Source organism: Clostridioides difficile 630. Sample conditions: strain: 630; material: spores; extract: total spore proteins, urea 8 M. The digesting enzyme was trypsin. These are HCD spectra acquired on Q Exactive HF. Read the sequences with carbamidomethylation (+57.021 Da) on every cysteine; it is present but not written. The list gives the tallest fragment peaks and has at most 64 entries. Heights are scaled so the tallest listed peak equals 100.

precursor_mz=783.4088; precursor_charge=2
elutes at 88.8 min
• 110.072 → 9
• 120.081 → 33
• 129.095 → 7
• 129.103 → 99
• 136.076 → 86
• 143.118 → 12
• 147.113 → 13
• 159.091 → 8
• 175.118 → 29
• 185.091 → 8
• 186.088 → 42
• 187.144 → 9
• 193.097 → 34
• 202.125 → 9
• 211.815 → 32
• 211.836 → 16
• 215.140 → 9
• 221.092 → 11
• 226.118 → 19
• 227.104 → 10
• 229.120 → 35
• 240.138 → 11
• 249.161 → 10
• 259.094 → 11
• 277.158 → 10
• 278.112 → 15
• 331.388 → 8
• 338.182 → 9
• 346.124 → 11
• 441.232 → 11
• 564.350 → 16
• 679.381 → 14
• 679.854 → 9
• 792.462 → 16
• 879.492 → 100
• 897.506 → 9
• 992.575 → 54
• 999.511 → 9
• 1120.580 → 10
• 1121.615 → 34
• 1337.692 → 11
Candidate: LDSEEISLDLLYR (0.99)
Modifications: none
Chemical formula: C69H112N16O25
Mass error: +2.9 ppm
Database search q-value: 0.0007
Neutral mass: 1564.803 Da
Order not fixed by the main ion series: L1-D2, S3-E4
Ions assigned:
136.076 immonium Y
175.118 y1
229.120 b2
259.094 internal EE
338.182 y2
346.124 internal SEE
564.350 y4
679.381 y5
792.462 y6
879.492 y7
992.575 y8
1121.615 y9
1337.692 y11